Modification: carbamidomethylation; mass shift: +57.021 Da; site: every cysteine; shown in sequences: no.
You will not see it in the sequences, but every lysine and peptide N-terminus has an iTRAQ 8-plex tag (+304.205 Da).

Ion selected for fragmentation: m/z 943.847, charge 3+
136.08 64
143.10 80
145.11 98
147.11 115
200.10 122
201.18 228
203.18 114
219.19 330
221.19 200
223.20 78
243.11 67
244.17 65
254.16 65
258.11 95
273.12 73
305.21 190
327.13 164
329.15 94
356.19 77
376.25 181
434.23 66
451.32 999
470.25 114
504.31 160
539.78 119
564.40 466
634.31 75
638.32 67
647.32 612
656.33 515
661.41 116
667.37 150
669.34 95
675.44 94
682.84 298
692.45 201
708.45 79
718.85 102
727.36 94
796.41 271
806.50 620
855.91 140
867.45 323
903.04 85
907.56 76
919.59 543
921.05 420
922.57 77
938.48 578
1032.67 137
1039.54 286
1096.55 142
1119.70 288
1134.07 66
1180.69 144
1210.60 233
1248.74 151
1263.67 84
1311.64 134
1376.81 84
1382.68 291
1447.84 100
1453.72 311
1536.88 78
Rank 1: AQYEAATGNTAAQESILNQIK - very strong
Intensity explained: 60%
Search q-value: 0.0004
Protein match: Coatomer subunit epsilon (COPIepsilon, B7FUJ7)
Protein positions: 74-94
Species: Phaeodactylum tricornutum
Observed mass: 2828.519 Da
Fragment assignments: 451.32 -> y(1) +K, 564.40 -> y(2) +I, 692.45 -> y(3) +Q, 806.50 -> y(4) +N, 919.59 -> y(5) +L, 1032.67 -> y(6) +I, 1119.70 -> y(7) +S, 1248.74 -> y(8) +E, 1376.81 -> y(9) +Q, 1447.84 -> y(10) +A, 376.25 -> b(1) +A, 504.31 -> b(2) +Q, 667.37 -> b(3) +Y, 796.41 -> b(4) +E, 867.45 -> b(5) +A, 938.48 -> b(6) +A, 1039.54 -> b(7) +T, 1096.55 -> b(8) +G, 1210.60 -> b(9) +N, 1311.64 -> b(10) +T, 1382.68 -> b(11) +A, 1453.72 -> b(12) +A, 675.44 -> y(3)-NH3, 200.10 -> AQ internal, 243.11 -> NQ internal, 258.11 -> QE internal, 273.12 -> TGN internal, 329.15 -> AQE internal, 356.19 -> LNQ internal, 136.08 -> immonium Y, 305.21 -> intact tag

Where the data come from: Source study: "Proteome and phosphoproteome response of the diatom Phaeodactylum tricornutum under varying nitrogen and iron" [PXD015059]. Origin (species): Phaeodactylum tricornutum. The protein sample was treated with trypsin for digestion. Acquisition instrument: LTQ Orbitrap Velos.